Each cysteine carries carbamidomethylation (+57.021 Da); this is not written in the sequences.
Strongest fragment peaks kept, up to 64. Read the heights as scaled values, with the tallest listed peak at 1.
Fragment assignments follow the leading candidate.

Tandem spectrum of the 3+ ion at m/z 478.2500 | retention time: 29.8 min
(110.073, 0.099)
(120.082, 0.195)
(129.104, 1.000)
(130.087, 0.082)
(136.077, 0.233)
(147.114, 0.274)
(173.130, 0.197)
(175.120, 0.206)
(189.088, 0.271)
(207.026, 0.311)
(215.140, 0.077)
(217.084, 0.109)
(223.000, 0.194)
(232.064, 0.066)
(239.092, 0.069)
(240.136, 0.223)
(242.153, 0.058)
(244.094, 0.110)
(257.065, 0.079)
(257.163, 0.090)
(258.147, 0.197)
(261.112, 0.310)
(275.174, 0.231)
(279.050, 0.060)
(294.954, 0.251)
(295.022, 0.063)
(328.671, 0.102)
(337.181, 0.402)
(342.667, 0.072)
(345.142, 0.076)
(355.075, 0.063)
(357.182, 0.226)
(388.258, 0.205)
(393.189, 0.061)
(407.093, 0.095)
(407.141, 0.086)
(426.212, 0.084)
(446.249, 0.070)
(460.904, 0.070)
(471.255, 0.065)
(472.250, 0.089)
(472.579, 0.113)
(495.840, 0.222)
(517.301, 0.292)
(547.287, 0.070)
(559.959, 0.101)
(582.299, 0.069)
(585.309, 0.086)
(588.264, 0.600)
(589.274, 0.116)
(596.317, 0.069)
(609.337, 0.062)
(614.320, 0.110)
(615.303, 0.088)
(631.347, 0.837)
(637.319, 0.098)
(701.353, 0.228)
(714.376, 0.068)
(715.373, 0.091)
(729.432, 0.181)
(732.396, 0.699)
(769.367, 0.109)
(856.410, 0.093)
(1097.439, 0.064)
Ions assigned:
* 147.11 = y1
* 275.17 = y2
* 388.26 = y3
* 517.30 = y4
* 631.35 = y5
* 732.40 = y6
* 217.08 = b2
* 588.26 = b5
* 701.35 = b6
* 129.10 = y1-18
* 130.09 = y1-17
* 257.16 = y2-18
* 258.15 = y2-17
* 614.32 = y5-17
* 714.38 = y6-18
* 715.37 = y6-17
* 471.26 = y8-18(2+)
* 342.67 = b6-17(2+)
* 393.19 = b7-17(2+)
* 189.09 = a2
* 472.25 = precursor-18(3+)
* 472.58 = precursor-17(3+)
* 215.14 = LT internal
* 242.15 = LQ internal
* 244.09 = EN internal
* 345.14 = TNE internal
* 357.18 = ENL internal
Match: SEKENLTNELQK
P(correct): 99%
Other possibilities: n/a
Modifications: none; Calculated mass: 1431.7205 Da; Error: +5.3 ppm; Explained intensity: 56%; Backbone bonds with an ion: 8 of 11; Taxon: Homo sapiens; Neutral mass: 1431.728 Da; Order not fixed by the main ion series: S1-E2, K3-N5

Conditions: Material from Homo sapiens was analysed. Digest: trypsin. How were the ions fragmented? By HCD.